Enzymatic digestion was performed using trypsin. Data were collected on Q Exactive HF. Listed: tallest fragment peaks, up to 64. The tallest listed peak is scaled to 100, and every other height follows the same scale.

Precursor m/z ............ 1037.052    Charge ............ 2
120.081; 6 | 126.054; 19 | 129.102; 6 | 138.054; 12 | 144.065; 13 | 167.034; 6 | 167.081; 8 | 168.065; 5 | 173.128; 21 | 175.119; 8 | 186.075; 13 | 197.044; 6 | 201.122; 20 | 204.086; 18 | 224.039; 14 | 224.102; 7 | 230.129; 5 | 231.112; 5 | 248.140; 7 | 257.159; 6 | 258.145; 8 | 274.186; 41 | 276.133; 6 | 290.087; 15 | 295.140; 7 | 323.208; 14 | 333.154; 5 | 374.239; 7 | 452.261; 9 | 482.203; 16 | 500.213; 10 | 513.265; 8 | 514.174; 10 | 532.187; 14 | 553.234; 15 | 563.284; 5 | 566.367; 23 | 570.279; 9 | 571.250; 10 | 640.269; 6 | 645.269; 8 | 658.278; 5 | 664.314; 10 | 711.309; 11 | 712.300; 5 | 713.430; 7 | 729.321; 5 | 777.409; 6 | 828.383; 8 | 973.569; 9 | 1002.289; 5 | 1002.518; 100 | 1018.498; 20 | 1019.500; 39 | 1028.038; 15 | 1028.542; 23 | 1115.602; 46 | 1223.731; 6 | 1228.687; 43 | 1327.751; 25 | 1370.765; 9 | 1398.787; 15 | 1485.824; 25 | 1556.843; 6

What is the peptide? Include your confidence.
QFGPSASAVILPQLTSSDVR, firm

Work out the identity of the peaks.
1002.518: y9
1115.602: y10
1228.687: y11
274.186: y2
1327.751: y12
1485.824: y14
1028.542: parent-NH3++
1028.038: parent-H2O++
1398.787: y13
571.250: b6-NH3
500.213: b5-NH3
258.145: internal SAV
513.265: internal PSASAV
828.383: b9-NH3
175.119: y1
248.140: a2
276.133: b2
120.081: imm F
257.159: y2-NH3
777.409: y7
1556.843: y15
333.154: b3
658.278: b7-NH3
729.321: b8-NH3

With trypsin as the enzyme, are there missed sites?
Missed cleavages: none.

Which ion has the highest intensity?
m/z 1002.518: y9, the last 9 residues (PQLTSSDVR), charge 1+.

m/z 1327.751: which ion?
m/z 1327.751: y12, the last 12 residues (VILPQLTSSDVR), charge 1+.